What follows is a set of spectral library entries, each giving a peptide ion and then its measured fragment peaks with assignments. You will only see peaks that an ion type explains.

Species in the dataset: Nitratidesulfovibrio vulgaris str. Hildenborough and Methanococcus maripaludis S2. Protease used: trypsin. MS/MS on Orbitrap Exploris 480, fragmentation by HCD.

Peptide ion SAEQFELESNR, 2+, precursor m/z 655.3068
101.071, int 71 = immonium Q
102.055, int 139 = immonium E
120.081, int 74 = immonium F
131.082, int 319 = a2
158.093, int 37 = y1-NH3
159.077, int 364 = b2
175.120, int 97 = y1
201.088, int 47 = internal AE
240.099, int 182 = internal EQ-H2O
258.109, int 159 = internal EQ
270.109, int 30 = b3-H2O
277.119, int 69 = internal FE
288.120, int 174 = b3
289.163, int 46 = y2
359.172, int 49 = y3-NH3
376.195, int 301 = y3
387.168, int 69 = internal EQF-H2O
405.179, int 35 = internal EQF
416.180, int 107 = b4
487.230, int 35 = y4-H2O
488.212, int 37 = y4-NH3
502.745, int 158 = y8-H2O²⁺
505.238, int 404 = y4
545.238, int 33 = b5-H2O
563.246, int 50 = b5
618.323, int 578 = y5
729.355, int 93 = y6-H2O
747.366, int 702 = y6
877.410, int 41 = y7-NH3
894.435, int 999 = y7
1004.479, int 49 = y8-H2O
1005.470, int 171 = y8-NH3
1022.493, int 340 = y8
1133.529, int 56 = y9-H2O
1151.535, int 162 = y9
Est. probability: 0.99

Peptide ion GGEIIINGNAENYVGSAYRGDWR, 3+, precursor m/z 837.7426
102.055, int 50 = immonium E
115.051, int 117 = b2
175.120, int 48 = y1
199.181, int 64 = internal II-CO
227.176, int 54 = internal II
243.135, int 36 = internal EI
244.094, int 417 = b3
329.184, int 213 = a4
339.165, int 44 = b4-H2O
357.178, int 478 = b4
361.200, int 684 = y2
442.267, int 139 = a5
452.254, int 31 = b5-H2O
470.264, int 263 = b5
534.257, int 38 = y9²⁺
583.345, int 47 = b6
722.352, int 59 = y12²⁺
786.869, int 64 = y13²⁺
822.382, int 93 = y14²⁺
879.408, int 88 = y15²⁺
907.923, int 364 = y16²⁺
956.427, int 99 = y17-NH3²⁺
964.940, int 858 = y17²⁺
1012.971, int 138 = y18-NH3²⁺
1021.484, int 999 = y18²⁺
1051.508, int 97 = b11-NH3
1078.029, int 518 = y19²⁺
1134.561, int 51 = y20²⁺
Est. probability: 0.99

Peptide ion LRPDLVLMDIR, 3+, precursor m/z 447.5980
104.053, int 82 = immonium M
158.093, int 22 = y1-NH3
175.120, int 88 = y1
213.090, int 23 = internal PD
217.138, int 54 = internal LM-CO
241.641, int 26 = b4²⁺
245.131, int 29 = internal LM
247.076, int 34 = internal MD
253.167, int 55 = b2-NH3
267.640, int 21 = y4²⁺
270.193, int 44 = b2
271.178, int 45 = y2-NH3
288.204, int 804 = y2
298.183, int 38 = b5²⁺
324.182, int 26 = y5²⁺
347.718, int 15 = b6²⁺
360.160, int 44 = internal LMD
386.201, int 21 = y3-NH3
403.231, int 261 = y3
482.274, int 599 = b4
517.242, int 26 = y4-NH3
534.272, int 529 = y4
567.360, int 45 = a5
595.358, int 999 = b5
630.335, int 20 = y5-NH3
647.356, int 691 = y5
666.435, int 110 = a6
694.427, int 610 = b6
746.424, int 36 = y6
779.517, int 38 = a7
807.513, int 86 = b7
Est. probability: 0.99

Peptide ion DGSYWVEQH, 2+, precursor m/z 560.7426
101.071, int 81 = immonium Q
110.072, int 267 = immonium H
136.076, int 999 = immonium Y
145.061, int 131 = a2
156.077, int 494 = y1
159.092, int 212 = immonium W
173.056, int 207 = b2
232.094, int 129 = a3
242.078, int 200 = b3-H2O
258.160, int 66 = internal WV-CO
260.089, int 369 = b3
266.126, int 142 = y2-H2O
267.109, int 240 = y2-NH3
284.136, int 184 = y2
286.156, int 88 = internal WV
322.154, int 78 = internal YW-CO
341.155, int 92 = y5-NH3²⁺
350.152, int 119 = internal YW
357.179, int 63 = internal VEQ
395.168, int 328 = y3-H2O
405.141, int 114 = b4-H2O
413.179, int 426 = y3
415.200, int 63 = internal WVE
512.248, int 615 = y4
543.257, int 114 = internal WVEQ
681.296, int 90 = y5-NH3
698.328, int 787 = y5
861.394, int 175 = y6
Est. probability: 0.99

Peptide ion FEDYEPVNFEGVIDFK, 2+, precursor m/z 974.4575
120.081, int 369 = immonium F
129.102, int 385 = y1-H2O
136.076, int 271 = immonium Y
249.125, int 251 = a2
277.119, int 268 = b2
294.181, int 159 = y2
392.145, int 490 = b3
522.291, int 111 = y4
678.383, int 190 = y6
684.254, int 100 = b5
954.492, int 137 = y8
1068.531, int 203 = y9
1264.662, int 999 = y11
1393.695, int 142 = y12
Est. probability: 0.99

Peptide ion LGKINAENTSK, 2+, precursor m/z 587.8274
129.102, int 999 = y1-H2O
130.087, int 81 = y1-NH3
147.113, int 148 = y1
171.113, int 46 = b2
186.124, int 468 = internal GK
200.139, int 34 = internal IN-CO
216.133, int 37 = y2-H2O
228.135, int 91 = internal IN
234.145, int 132 = y2
281.196, int 42 = b3-H2O
299.208, int 233 = b3
335.195, int 74 = y3
384.296, int 29 = a4
394.282, int 102 = b4-H2O
412.292, int 393 = b4
449.237, int 180 = y4
494.263, int 70 = y9-NH3²⁺
502.773, int 436 = y9²⁺
522.771, int 76 = y10-NH3²⁺
526.331, int 48 = b5
531.284, int 544 = y10²⁺
579.312, int 233 = p-NH3²⁺
597.367, int 37 = b6
649.316, int 238 = y6
745.349, int 57 = y7-H2O
746.331, int 93 = y7-NH3
763.359, int 983 = y7
858.428, int 42 = y8-H2O
859.411, int 60 = y8-NH3
876.444, int 886 = y8
941.500, int 34 = b9
1004.538, int 75 = y9
1044.527, int 36 = y10-NH3
1061.558, int 95 = y10
Est. probability: 0.99